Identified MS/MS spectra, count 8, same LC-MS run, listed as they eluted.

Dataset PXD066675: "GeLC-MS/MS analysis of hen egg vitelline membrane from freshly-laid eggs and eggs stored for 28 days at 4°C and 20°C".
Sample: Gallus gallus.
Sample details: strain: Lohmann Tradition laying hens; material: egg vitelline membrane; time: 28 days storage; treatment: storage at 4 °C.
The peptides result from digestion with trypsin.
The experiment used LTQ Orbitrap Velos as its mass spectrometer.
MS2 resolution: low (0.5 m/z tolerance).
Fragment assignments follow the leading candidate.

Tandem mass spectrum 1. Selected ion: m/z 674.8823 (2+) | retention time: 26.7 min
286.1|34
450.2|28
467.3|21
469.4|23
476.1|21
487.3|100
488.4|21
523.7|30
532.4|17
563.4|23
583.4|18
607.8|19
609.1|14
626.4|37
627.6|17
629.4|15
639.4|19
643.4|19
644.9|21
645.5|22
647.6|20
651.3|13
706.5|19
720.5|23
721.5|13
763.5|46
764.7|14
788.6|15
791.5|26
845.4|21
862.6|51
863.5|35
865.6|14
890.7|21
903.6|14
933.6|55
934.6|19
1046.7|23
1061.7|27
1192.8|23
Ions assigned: 487.3: y5 | 643.4: y6 | 476.1: y9^2+ | 532.4: y10^2+ | 286.1: b2 | 706.5: b6 | 862.6: b7 | 469.4: y5-H2O | 626.4: y6-NH3 | 845.4: b7-NH3 | 488.4: y5 isotope | 627.6: y6-NH3 isotope | 863.5: b7 isotope
Plausible peptides:
1. VWIGLHRPAGSR (0.90)
Share of listed intensity explained: 41%
Bond coverage: 4 of 11

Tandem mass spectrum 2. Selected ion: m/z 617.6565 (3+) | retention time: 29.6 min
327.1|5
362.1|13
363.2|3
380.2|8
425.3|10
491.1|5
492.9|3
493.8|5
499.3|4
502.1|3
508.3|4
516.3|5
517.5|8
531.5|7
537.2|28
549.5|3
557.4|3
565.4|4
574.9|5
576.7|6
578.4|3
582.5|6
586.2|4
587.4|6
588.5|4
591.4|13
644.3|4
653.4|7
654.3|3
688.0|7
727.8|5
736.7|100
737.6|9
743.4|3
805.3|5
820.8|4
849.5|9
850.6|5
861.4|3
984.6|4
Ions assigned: 516.3: y4 | 653.4: y5 | 849.5: y7 | 425.3: y7^2+ | 493.8: y8^2+ | 736.7: y12^2+ | 537.2: y13^3+ | 861.4: y14^2+ | 380.2: b3 | 362.1: b3-H2O | 984.6: b8-H2O | 363.2: b3-H2O isotope | 654.3: y5 isotope | 850.6: y7 isotope
Plausible peptides:
1. ELHPFLQHPVHGFHR (0.99)
Share of listed intensity explained: 60%
Bond coverage: 7 of 14

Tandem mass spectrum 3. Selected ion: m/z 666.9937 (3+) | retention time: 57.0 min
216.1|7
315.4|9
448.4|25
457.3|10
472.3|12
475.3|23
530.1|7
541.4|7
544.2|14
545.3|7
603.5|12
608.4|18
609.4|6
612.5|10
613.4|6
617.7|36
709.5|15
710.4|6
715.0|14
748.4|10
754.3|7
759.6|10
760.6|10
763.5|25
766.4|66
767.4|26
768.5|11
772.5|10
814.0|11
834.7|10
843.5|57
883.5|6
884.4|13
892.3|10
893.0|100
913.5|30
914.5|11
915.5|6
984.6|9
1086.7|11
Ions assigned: 448.4: y3 | 608.4: y4 | 709.5: y5 | 766.4: y6 | 913.5: y7 | 984.6: y8 | 216.1: b2 | 315.4: b3 | 475.3: b4 | 1086.7: b10 | 544.2: b10^2+ | 617.7: b11^2+ | 748.4: y6-H2O | 883.5: y15-H2O^2+ | 457.3: b4-H2O or y7^2+ | 609.4: y4 isotope | 710.4: y5 isotope | 767.4: y6 isotope | 914.5: y7 isotope
Plausible peptides:
1. SKVC[Carbamidomethyl]PKPFAAFGTC[Carbamidomethyl]SWR (0.99)
Share of listed intensity explained: 49%
Bond coverage: 9 of 16

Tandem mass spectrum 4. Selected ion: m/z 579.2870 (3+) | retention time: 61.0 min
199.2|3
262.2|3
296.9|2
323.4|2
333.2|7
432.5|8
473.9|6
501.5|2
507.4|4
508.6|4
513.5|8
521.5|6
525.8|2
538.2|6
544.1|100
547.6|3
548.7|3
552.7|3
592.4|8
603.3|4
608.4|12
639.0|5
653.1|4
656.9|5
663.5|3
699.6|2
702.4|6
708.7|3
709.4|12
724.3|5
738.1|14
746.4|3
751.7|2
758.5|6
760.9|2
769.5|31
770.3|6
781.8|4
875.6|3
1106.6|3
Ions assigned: 262.2: y2 | 333.2: y3 | 432.5: y4 | 592.4: y5 | 296.9: y5^2+ | 608.4: y10^2+ | 769.5: y13^2+ | 199.2: b2 | 521.5: b5 | 653.1: b11^2+ | 702.4: b12^2+ | 738.1: b13^2+
Plausible peptides:
1. VVPPQPYYEAC[Carbamidomethyl]VASR (0.99)
Share of listed intensity explained: 33%
Bond coverage: 6 of 14

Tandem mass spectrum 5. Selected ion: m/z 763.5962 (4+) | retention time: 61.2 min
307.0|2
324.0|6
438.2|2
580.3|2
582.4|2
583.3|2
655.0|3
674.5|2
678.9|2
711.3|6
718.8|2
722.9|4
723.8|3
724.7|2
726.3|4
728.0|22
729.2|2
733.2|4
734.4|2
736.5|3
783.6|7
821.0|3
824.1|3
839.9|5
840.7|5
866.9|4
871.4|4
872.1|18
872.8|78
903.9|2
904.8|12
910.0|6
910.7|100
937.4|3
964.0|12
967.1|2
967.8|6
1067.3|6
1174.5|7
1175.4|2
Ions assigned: 307.0: y2 | 733.2: y6 | 580.3: y9^2+ | 903.9: y14^2+ | 324.0: b2 | 438.2: b3 | 872.1: y22^3+ or b22-H2O^3+ | 734.4: y6 isotope
Plausible peptides:
1. YC[Carbamidomethyl]NPGISEPVKIENYQHC[Carbamidomethyl]EPSELC[Carbamidomethyl]K (0.99)
Share of listed intensity explained: 11%
Bond coverage: 6 of 24

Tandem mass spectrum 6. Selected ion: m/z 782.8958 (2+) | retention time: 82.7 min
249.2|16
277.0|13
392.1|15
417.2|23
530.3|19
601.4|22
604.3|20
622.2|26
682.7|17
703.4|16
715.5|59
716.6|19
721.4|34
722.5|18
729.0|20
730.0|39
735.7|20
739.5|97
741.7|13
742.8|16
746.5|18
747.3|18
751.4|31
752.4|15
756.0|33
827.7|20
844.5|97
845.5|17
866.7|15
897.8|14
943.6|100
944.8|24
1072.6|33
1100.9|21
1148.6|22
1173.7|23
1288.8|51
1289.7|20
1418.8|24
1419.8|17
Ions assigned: 417.2: y4 | 530.3: y5 | 601.4: y6 | 715.5: y7 | 844.5: y8 | 943.6: y9 | 1072.6: y10 | 1173.7: y11 | 1288.8: y12 | 392.1: b3 | 622.2: b5 | 721.4: b6 | 1148.6: b10 | 1418.8: b13 | 604.3: b5-H2O | 703.4: b6-H2O | 249.2: a2 | 716.6: y7 isotope | 722.5: b6 isotope | 845.5: y8 isotope | 1289.7: y12 isotope | 1419.8: b13 isotope
Plausible peptides:
1. YIDTEVENAINGVK (0.99)
Share of listed intensity explained: 61%
Bond coverage: 10 of 13

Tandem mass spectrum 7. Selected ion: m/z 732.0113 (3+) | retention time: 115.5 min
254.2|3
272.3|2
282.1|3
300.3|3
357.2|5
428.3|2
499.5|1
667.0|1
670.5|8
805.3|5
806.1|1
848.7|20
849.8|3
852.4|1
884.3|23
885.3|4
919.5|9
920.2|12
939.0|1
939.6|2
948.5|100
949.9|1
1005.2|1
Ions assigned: 805.3: y12^2+ | 848.7: y13^2+ | 884.3: y14^2+ | 919.5: y15^2+ | 300.3: b3 | 357.2: b4 | 428.3: b5 | 282.1: b3-H2O
Plausible peptides:
1. [Acetyl]-GSIGAASM[Oxidation]EFC[Carbamidomethyl]FDVFKELK (0.90)
Share of listed intensity explained: 33%
Bond coverage: 5 of 18

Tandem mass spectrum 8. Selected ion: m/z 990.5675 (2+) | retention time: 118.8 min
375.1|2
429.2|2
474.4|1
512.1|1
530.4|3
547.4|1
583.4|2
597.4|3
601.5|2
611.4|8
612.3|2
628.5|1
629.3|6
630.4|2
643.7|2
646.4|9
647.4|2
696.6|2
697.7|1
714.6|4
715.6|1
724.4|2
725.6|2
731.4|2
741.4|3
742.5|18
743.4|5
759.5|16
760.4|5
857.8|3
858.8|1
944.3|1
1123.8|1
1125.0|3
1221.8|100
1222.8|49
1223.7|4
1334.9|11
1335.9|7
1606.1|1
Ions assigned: 1221.8: y12 | 611.4: y12^2+ | 1334.9: y13 | 646.4: b6 | 759.5: b7 | 530.4: b5-NH3 | 629.3: b6-NH3 | 741.4: b7-H2O | 742.5: b7-NH3 | 731.4: a7 | 630.4: b6-NH3 isotope | 647.4: b6 isotope | 743.4: b7-NH3 isotope | 760.4: b7 isotope | 1222.8: y12 isotope | 1335.9: y13 isotope
Plausible peptides:
1. NFLGDVIPPGITIVAQAVR (0.90)
Share of listed intensity explained: 85%
Bond coverage: 2 of 18